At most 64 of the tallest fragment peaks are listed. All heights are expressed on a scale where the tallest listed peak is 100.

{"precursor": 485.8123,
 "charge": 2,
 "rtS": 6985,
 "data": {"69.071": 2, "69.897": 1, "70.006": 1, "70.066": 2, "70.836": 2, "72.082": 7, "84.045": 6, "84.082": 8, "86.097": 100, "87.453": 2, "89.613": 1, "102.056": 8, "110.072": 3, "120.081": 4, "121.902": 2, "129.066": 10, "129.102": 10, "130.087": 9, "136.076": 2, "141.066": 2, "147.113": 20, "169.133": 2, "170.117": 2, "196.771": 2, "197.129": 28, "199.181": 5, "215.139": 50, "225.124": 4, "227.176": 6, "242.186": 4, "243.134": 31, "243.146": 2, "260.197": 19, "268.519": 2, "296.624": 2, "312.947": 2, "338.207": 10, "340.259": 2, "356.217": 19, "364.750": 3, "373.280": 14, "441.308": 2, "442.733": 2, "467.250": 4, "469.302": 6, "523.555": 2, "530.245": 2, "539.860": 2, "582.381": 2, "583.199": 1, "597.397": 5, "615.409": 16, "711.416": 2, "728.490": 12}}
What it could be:
- EILEILLK: 99%
Theoretical neutral mass: 969.6110 Da; Precursor mass error: -1.0 ppm; Bond coverage: 5 of 7; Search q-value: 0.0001
Annotated peaks: {"147.11": "y1", "260.20": "y2", "373.28": "y3", "615.41": "y5", "728.49": "y6", "364.75": "y6(2+)", "243.13": "b2", "356.22": "b3", "129.10": "y1-H2O", "130.09": "y1-NH3", "242.19": "y2-H2O", "597.40": "y5-H2O", "225.12": "b2-H2O", "338.21": "b3-H2O", "467.25": "b4-H2O", "102.06": "a1", "215.14": "a2", "199.18": "internal-IL-CO", "227.18": "internal-IL", "340.26": "internal-ILL", "469.30": "internal-ILEI", "84.05": "immonium E-H2O", "84.08": "immonium K-NH3", "86.10": "immonium L/I"}

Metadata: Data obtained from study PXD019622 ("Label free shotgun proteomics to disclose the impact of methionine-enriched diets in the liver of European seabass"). The sample comes from Dicentrarchus labrax. Experimental condition: material: liver; time: 85 days of feeding. For digestion, trypsin was used. Measured on Q Exactive.